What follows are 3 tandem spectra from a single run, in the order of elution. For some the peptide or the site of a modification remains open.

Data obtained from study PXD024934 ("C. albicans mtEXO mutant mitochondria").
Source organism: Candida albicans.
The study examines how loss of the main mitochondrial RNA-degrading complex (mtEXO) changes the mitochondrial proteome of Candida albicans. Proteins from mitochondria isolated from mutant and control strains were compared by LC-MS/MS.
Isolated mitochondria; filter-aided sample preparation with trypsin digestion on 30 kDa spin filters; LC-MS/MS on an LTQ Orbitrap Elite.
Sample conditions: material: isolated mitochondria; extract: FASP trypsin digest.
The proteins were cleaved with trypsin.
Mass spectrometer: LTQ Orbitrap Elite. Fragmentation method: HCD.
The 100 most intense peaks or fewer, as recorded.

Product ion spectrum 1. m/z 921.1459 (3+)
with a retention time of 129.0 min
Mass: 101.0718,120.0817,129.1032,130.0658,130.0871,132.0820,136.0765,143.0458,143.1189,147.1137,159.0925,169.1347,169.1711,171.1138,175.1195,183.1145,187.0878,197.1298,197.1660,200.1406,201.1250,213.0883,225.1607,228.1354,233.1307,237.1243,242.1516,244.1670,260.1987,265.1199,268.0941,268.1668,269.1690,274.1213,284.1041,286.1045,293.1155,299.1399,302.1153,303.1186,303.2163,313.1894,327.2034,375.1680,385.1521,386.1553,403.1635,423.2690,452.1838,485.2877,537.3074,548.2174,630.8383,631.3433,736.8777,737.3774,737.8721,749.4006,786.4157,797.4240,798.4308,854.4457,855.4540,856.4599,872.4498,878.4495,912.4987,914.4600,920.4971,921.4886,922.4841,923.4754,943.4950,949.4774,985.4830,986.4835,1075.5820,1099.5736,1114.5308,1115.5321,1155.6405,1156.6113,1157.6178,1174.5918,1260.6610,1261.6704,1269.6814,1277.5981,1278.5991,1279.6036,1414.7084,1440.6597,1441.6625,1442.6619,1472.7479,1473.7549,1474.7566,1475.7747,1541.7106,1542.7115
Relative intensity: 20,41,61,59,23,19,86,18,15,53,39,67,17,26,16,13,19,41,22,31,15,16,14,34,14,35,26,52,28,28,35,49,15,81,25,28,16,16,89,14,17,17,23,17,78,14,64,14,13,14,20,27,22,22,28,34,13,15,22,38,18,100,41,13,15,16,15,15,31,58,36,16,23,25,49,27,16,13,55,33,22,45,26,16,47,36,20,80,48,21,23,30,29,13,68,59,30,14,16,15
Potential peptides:
1. FEKPVNFDDISAEIGEQGVQVTLPK selected as M+1 (75%)
Peak identities:
- 101.0718: Q immonium
- 120.0817: F immonium
- 129.1032: y1-H2O
- 130.0871: y1-NH3
- 147.1137: y1
- 244.1670: y2
- 485.2877: y9^2
- 1155.6405: y11

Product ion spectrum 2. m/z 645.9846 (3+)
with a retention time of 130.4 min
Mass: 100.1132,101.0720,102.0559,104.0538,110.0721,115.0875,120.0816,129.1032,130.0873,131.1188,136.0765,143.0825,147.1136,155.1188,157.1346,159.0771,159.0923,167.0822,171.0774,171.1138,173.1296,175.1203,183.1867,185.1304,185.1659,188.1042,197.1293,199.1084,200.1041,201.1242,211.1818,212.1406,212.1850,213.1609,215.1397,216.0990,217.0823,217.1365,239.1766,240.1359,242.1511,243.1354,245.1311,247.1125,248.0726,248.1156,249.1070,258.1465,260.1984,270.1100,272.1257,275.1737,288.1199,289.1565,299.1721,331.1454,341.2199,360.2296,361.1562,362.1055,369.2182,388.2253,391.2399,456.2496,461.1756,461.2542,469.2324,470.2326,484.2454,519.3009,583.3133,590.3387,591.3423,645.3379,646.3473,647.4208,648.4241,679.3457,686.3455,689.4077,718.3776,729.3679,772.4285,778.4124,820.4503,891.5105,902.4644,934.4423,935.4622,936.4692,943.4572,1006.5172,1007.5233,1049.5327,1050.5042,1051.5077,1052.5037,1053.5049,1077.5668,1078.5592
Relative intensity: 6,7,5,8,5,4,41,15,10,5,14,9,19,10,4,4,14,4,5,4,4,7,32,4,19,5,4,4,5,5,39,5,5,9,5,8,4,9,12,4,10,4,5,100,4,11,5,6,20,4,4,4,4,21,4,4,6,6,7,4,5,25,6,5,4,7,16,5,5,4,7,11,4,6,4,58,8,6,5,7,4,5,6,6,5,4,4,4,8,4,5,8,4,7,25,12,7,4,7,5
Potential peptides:
1. VLESAADPFATDAWWQK selected as M+1 (95%)
Modified residues: none; Calculated monoisotopic mass: 1933.9210 Da; Cleavages seen: 7 of 16; Protein match: DNA-directed RNA polymerase (RPO41, A0A1D8PCA4); Protein's organism: Candida albicans
Peak identities:
- 101.0720: Q immonium
- 102.0559: E immonium
- 120.0816: F immonium
- 129.1032: y1-H2O
- 130.0873: y1-NH3
- 147.1136: y1
- 159.0923: W immonium
- 185.1659: a2
- 213.1609: b2
- 258.1465: y2-NH3
- 275.1737: y2
- 461.2542: y3
- 686.3455: b7
- 718.3776: y5
- 934.4423: y7

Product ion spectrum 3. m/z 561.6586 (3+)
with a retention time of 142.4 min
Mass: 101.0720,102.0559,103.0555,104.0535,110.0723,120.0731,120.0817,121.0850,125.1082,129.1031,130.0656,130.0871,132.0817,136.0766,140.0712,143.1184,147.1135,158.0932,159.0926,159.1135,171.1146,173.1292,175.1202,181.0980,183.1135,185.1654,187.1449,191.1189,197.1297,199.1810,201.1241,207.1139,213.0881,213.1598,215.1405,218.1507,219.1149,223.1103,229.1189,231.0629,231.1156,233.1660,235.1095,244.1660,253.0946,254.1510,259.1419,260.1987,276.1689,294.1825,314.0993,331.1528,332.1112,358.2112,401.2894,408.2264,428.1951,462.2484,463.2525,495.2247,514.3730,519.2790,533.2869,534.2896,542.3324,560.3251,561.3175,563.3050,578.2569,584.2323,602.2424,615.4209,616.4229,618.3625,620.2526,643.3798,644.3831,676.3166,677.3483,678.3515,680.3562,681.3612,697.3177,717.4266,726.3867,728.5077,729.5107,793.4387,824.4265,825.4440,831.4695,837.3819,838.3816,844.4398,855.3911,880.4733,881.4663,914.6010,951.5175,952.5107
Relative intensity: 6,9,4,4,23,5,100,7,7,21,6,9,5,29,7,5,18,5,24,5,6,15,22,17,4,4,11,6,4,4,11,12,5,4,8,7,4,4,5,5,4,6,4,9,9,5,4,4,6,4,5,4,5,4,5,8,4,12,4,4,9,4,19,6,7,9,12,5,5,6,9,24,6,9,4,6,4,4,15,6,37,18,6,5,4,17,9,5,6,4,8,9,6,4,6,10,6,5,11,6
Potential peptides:
1. HDIETTASVITLLLR selected as M+1 (99%)
Modified residues: none; Calculated monoisotopic mass: 1680.9410 Da; Cleavages seen: 10 of 14; Protein match: Proteasome regulatory particle lid subunit (RPN3, A0A1D8PD15); Protein's organism: Candida albicans
Peak identities:
- 102.0559: E immonium
- 110.0723: H immonium
- 158.0932: y1-NH3
- 175.1202: y1
- 253.0946: b2
- 401.2894: y3
- 428.1951: b8^2
- 495.2247: b4
- 514.3730: y4
- 578.2569: b5-H2O
- 615.4209: y5
- 616.4229: y5 M+1
- 697.3177: b6
- 728.5077: y6
- 729.5107: y6 M+1
- 837.3819: b8-H2O
- 838.3816: b8-H2O M+1
- 855.3911: b8
- 914.6010: y8